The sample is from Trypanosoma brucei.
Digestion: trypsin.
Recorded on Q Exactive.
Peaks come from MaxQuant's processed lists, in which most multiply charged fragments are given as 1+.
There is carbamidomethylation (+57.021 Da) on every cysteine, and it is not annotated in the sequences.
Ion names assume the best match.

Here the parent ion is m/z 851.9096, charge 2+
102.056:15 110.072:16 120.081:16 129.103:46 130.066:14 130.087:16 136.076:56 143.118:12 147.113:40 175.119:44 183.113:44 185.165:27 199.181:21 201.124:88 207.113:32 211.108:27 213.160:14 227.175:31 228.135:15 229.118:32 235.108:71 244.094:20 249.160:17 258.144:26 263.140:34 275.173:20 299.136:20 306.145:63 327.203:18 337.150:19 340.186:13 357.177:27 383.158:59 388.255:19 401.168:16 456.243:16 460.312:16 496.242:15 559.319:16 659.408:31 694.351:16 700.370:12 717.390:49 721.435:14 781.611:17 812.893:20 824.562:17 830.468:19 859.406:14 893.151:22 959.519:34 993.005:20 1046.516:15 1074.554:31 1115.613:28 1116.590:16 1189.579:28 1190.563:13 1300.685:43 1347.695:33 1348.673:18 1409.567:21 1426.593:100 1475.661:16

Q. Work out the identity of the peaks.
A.
102.056  a1
129.103  y1-H2O
130.087  y1-NH3
147.113  y1
201.124  a2
211.108  b2-H2O
229.118  b2
258.144  a3
275.173  y2
357.177  int EIN
383.158  b4-H2O
388.255  y3
401.168  b4
496.242  b5-H2O
700.370  y6-NH3
717.390  y6
830.468  y7
959.519  y8
1074.554  y9
1189.579  y10

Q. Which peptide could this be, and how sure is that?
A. EVGDLDDEINNTIQK (confidence 0.99)

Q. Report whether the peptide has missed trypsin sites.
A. Missed sites: 0.

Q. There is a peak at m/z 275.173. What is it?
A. For m/z 275.173, the assignment is y2: the last 2 residues (QK), charge 1+.

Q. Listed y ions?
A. y1, y2, y3, y6, y7, y8, y9 and y10.

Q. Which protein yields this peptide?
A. Target SNARE, putative (Tb11.12.0013, Q384F0), residues 97 to 111.